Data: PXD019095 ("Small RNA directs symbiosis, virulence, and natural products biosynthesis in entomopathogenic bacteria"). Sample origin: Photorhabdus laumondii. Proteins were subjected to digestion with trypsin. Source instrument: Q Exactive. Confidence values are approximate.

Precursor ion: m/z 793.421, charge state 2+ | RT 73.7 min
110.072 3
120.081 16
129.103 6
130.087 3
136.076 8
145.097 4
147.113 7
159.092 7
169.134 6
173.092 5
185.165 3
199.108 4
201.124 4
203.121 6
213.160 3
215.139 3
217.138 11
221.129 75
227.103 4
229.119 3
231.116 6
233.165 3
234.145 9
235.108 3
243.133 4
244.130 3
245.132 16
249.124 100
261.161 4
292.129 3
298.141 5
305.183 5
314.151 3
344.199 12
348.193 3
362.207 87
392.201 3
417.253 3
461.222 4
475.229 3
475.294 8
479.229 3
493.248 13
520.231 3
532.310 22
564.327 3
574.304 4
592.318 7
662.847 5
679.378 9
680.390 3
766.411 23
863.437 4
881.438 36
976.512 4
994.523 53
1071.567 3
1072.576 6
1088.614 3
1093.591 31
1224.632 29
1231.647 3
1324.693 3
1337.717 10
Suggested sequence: TFIMVLDSFGIGASK
Chance of being right: 0.99
Molecular formula: C73H116N16O21S; Theoretical neutral mass: 1584.8222 Da; Cleavages seen: 13 of 14; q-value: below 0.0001; From protein: Phosphopentomutase (deoB, Q7N931); Location: 4-18
Identified fragments:
110.072 3 ?
120.081 16 imm F
129.103 6 y1-H2O+
130.087 3 y1-NH3+
136.076 8 ?
145.097 4 ?
147.113 7 y1+
159.092 7 ?
169.134 6 ?
173.092 5 ?
185.165 3 int VL-CO
199.108 4 ?
201.124 4 int LD-CO
203.121 6 ?
213.160 3 int VL
215.139 3 ?
217.138 11 int IM-CO
221.129 75 a2+
227.103 4 ?
229.119 3 int LD
231.116 6 b2-H2O+
233.165 3 int FI-CO
234.145 9 y2+
235.108 3 int SF
243.133 4 ?
244.130 3 ?
245.132 16 int IM
249.124 100 b2+
261.161 4 int FI
292.129 3 int SFG
298.141 5 ?
305.183 5 y3+
314.151 3 ?
344.199 12 b3-H2O+
348.193 3 ?
362.207 87 b3+
392.201 3 int FIM
417.253 3 ?
461.222 4 ?
475.229 3 ?
475.294 8 y5+
479.229 3 ?
493.248 13 b4+
520.231 3 ?
532.310 22 y6+
564.327 3 a5+
574.304 4 b5-H2O+
592.318 7 b5+
662.847 5 ?
679.378 9 y7+
680.390 3 y7+ iso1
766.411 23 y8+
863.437 4 ?
881.438 36 y9+
976.512 4 y10-H2O+
994.523 53 y10+
1071.567 3 ?
1072.576 6 ?
1088.614 3 ?
1093.591 31 y11+
1224.632 29 b11+
1231.647 3 ?
1324.693 3 ?
1337.717 10 y13+